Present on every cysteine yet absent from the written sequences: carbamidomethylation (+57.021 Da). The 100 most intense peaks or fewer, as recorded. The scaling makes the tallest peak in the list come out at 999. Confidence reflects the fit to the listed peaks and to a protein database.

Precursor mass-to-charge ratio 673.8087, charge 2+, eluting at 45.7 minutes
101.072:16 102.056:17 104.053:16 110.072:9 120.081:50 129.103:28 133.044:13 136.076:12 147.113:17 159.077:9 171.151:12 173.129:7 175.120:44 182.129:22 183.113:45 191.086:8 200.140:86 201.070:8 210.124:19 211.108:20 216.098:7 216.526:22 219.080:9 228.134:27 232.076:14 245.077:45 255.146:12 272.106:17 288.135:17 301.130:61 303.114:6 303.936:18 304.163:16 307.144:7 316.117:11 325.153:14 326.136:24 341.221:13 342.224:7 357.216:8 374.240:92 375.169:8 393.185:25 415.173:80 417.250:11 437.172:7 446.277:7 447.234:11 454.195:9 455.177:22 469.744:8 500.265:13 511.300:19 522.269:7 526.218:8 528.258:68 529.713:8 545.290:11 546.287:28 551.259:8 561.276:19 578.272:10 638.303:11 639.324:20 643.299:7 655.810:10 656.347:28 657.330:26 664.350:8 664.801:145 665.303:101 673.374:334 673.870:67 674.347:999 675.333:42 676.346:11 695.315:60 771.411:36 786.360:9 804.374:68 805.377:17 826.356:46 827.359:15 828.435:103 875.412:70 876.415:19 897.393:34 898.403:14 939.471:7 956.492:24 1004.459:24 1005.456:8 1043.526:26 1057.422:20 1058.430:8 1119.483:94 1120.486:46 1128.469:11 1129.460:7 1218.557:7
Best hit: QVDEAEEEIER
How sure: 0.99
Elemental formula: C54H87N15O25
Theoretical neutral mass: 1345.5998 Da
Precursor mass error: +2.3 ppm
Matched intensity: 26%
Bond coverage: 9 of 10
Measured neutral mass: 1345.603 Da
Stretches of unproven order: none
Marked peaks:
175.120 y1
304.163 y2
417.250 y3
546.287 y4
804.374 y6
875.412 y7
1004.459 y8
1119.483 y9
1218.557 y10
228.134 b2
657.330 y5-H2O
786.360 y6-H2O
210.124 b2-H2O
211.108 b2-NH3
325.153 b3-H2O
326.136 b3-NH3
454.195 b4-H2O
455.177 b4-NH3
526.218 b5-NH3
101.072 a1
200.140 a2
664.801 precursor-H2O^2
316.117 int DEA
102.056 imm. E
665.303 precursor-H2O^2+i
805.377 y6+i
876.415 y7+i
1005.456 y8+i
1120.486 y9+i
Probably co-isolated: MSACAMGSSTMGR/2 at m/z 673.77, with b2 219.080, y5 551.259, y7 695.315, y8 826.356, y9 897.393, y10 1057.422, y11 1128.469

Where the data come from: The sample material stems from Mus musculus. Sample conditions: genotype: wild type; health: healthy. The proteins were cleaved with trypsin. Measured on Q Exactive HF-X (HCD).